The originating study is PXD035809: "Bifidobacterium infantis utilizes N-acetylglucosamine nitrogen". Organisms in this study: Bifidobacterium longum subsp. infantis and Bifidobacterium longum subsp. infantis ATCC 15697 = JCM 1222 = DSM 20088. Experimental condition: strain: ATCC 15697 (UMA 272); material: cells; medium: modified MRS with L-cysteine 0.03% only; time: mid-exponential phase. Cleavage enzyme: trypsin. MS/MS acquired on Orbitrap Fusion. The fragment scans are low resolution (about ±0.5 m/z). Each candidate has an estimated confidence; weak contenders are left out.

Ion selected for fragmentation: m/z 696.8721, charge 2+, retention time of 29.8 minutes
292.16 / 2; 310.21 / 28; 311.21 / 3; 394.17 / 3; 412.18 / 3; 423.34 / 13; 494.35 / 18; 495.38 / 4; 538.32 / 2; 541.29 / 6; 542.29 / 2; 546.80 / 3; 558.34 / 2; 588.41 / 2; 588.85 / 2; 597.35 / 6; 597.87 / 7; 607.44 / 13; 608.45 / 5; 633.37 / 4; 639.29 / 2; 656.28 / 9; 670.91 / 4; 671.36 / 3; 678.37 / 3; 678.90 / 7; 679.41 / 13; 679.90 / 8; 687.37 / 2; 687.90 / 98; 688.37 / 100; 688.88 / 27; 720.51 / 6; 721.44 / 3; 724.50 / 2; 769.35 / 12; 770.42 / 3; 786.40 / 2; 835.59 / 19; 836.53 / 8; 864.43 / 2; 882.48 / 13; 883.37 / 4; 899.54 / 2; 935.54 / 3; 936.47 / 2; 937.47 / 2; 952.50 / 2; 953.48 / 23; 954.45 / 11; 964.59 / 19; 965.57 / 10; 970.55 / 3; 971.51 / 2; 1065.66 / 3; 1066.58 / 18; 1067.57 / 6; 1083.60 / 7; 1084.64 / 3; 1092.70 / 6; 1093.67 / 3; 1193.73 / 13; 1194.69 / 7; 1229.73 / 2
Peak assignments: 292.16: y2-H2O; 310.21: y2; 412.18: b4-NH3; 423.34: y3; 494.35: y4; 495.38: y4 isotope; 541.29: b5-NH3; 542.29: b5-NH3 isotope; 546.80: y9 2+; 558.34: b5; 597.35: y10 2+; 607.44: y5; 608.45: y5 isotope; 656.28: b6-NH3; 687.90: parent-H2O 2+; 720.51: y6; 721.44: y6 isotope; 769.35: b7-NH3; 770.42: b7-NH3 isotope; 786.40: b7; 835.59: y7; 836.53: y7 isotope; 882.48: b8-NH3; 883.37: b8-NH3 isotope; 899.54: b8; 952.50: b9-H2O; 953.48: b9-NH3; 954.45: b9-NH3 isotope; 964.59: y8; 965.57: y8 isotope; 970.55: b9; 971.51: b9 isotope; 1065.66: b10-H2O; 1066.58: b10-NH3; 1067.57: b10-NH3 isotope; 1083.60: b10; 1084.64: b10 isotope; 1092.70: y9; 1093.67: y9 isotope; 1193.73: y10; 1194.69: y10 isotope; 1229.73: b11-NH3
Likeliest peptide: QATQEDILAIYK
Estimated confidence: secure
Other candidates: none close
Theoretical neutral mass: 1391.7296 Da
Share of listed intensity explained: 68%
Bond coverage: 9 of 11
Observed mass: 1391.730 Da
Order taken from the database: Q1-A2, Y11-K12